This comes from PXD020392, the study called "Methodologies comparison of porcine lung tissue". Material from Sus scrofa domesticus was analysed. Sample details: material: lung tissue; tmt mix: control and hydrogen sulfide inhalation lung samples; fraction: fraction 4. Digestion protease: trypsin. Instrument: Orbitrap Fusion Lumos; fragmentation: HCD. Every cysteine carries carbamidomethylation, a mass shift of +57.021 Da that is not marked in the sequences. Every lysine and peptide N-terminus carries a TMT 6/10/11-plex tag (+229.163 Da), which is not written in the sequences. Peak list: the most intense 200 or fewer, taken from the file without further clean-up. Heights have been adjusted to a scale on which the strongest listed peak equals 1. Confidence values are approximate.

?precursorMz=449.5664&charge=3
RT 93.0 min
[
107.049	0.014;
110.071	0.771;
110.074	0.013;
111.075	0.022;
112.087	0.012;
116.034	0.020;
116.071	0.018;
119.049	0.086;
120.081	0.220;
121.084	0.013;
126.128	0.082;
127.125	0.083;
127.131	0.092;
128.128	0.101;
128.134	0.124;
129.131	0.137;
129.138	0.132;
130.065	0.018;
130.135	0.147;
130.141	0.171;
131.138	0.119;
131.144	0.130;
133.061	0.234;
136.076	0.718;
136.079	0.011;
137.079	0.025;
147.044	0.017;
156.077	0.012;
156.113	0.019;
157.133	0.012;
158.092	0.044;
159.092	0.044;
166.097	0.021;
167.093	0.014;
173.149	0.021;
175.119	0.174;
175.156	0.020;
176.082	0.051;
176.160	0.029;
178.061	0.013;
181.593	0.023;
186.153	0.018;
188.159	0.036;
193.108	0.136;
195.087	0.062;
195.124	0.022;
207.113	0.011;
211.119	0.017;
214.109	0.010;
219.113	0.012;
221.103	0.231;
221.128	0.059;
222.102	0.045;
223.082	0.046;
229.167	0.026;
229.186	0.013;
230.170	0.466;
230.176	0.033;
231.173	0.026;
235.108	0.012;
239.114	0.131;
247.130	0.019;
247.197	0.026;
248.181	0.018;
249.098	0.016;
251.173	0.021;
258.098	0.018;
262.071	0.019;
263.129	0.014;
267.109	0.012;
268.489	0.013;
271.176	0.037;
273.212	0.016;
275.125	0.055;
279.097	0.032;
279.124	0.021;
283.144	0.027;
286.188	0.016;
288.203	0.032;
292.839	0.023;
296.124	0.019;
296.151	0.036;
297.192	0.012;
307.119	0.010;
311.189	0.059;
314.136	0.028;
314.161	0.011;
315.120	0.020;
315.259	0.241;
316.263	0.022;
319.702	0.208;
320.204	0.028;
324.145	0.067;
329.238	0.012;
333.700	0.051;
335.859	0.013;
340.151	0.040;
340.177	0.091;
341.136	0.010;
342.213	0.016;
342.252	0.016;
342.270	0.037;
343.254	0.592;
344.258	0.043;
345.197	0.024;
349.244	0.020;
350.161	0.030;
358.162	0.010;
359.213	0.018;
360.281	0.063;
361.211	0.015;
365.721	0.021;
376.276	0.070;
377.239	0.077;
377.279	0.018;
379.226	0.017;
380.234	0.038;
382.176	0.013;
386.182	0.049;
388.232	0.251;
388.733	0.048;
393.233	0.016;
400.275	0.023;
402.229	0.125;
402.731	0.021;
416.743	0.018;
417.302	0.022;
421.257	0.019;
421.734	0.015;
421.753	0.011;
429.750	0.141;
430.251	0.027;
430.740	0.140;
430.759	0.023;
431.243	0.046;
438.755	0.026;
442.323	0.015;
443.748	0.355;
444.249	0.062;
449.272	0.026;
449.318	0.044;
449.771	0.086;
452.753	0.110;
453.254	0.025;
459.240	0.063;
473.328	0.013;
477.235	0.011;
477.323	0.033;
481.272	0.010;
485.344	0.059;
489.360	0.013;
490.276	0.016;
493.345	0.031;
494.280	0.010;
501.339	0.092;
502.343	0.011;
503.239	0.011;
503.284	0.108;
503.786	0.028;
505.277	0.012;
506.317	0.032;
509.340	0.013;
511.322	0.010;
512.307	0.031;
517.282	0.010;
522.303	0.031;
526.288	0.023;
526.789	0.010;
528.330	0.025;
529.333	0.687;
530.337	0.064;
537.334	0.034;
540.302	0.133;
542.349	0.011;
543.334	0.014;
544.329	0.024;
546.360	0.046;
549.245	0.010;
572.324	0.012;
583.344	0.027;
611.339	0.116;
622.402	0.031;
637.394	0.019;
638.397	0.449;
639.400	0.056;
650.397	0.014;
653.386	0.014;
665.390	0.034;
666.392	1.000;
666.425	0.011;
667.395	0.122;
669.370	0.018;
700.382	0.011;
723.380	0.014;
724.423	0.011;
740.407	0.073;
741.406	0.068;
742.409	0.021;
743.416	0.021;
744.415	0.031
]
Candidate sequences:
1. IWHHTFYN (high, 99%)
Modifications: only the fixed ones
Chemical formula: C63[13C]4H88N15[15N]O14
Error: +0.2 ppm
Matched intensity: 64%
Bond coverage: 7 of 7
Observed mass: 1345.677 Da
Termini: one end was not made by the enzyme
Fragment annotation: imm. H 110.07, imm. H 13C 111.08, y1-NH3 116.03, imm. F 120.08, imm. F 13C 121.08, tag reporter 126.13, tag reporter 127.13, tag reporter 127.13, tag reporter 128.13, tag reporter 128.13, tag reporter 129.13, tag reporter 129.14, tag reporter 130.14, tag reporter 130.14, tag reporter 131.14, tag reporter 131.14, y1 133.06, imm. Y 136.08, imm. Y 13C 137.08, imm. W 159.09, internal HT-CO 211.12, internal HT-H2O 221.10, tag ion 230.17, tag ion 13C 231.17, internal HT 239.11, internal HH-CO 247.13, internal HH 275.13, y2-NH3 279.10, y2 296.12, internal WH-CO 296.15, a1 315.26, a1 13C 316.26, internal WH 324.15, b3++ 333.70, b1 343.25, b1 13C 344.26, internal HTF 386.18, b4++ 402.23, b4++ 13C 402.73, b5-H2O++ 443.75, b5-H2O++ 13C 444.25, b5++ 452.75, b5++ 13C 453.25, a2 501.34, a2 13C 502.34, b2-H2O 511.32, b6-H2O++ 517.28, b6++ 526.29, b6++ 13C 526.79, b2 529.33, b2 13C 530.34, internal HTFY 549.25, a3 638.40, a3 13C 639.40, b3 666.39, b3 13C 667.40